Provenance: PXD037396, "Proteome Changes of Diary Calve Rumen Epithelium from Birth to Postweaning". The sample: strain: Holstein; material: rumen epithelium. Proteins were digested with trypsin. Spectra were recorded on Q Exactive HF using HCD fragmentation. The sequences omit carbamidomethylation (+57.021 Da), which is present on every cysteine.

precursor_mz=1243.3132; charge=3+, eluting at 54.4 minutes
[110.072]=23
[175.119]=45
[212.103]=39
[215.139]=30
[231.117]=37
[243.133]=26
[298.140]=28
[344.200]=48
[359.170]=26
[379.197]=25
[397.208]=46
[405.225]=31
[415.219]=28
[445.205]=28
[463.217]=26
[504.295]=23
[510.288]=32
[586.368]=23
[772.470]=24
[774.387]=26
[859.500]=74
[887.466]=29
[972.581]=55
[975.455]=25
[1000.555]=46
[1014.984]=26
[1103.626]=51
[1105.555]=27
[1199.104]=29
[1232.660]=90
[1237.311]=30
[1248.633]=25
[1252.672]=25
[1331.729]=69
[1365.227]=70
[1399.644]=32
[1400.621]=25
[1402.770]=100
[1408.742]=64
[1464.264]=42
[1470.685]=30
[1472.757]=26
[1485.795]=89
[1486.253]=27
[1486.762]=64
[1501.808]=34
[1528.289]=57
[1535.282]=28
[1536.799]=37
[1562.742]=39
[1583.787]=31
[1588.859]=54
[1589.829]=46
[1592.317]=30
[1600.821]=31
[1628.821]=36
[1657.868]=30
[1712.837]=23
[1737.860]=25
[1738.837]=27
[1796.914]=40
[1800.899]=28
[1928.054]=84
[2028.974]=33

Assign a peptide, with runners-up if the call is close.
ELATLQQQSPEHSLTHPELSVAVEMLSSVALINR, 99%

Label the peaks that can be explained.
175.12 y(1), 586.37 y(5), 772.47 y(7), 859.50 y(8), 972.58 y(9), 1103.63 y(10), 1232.66 y(11), 1331.73 y(12), 1402.77 y(13), 1588.86 y(15), 1928.05 y(18), 1365.23 y(25)++, 1408.74 y(26)++, 1472.76 y(27)++, 1536.80 y(28)++, 1600.82 y(29)++, 243.13 b(2), 415.22 b(4), 1800.90 b(16), 1199.10 b(22)++, 1248.63 b(23)++, 1464.26 y(27)-NH3++, 1528.29 y(28)-NH3++, 1592.32 y(29)-NH3++, 397.21 b(4)-H2O, 510.29 b(5)-H2O, 1105.56 b(20)-NH3++, 215.14 a(2), 1237.31 parent-H2O+++, 110.07 imm H

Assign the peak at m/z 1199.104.
What appears at m/z 1199.104 is b(22)++, namely the first 22 residues (ELATLQQQSPEHSLTHPELSVA), charge 2+.

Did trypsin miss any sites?
None.

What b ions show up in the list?
b2, b4, b16, b22 and b23.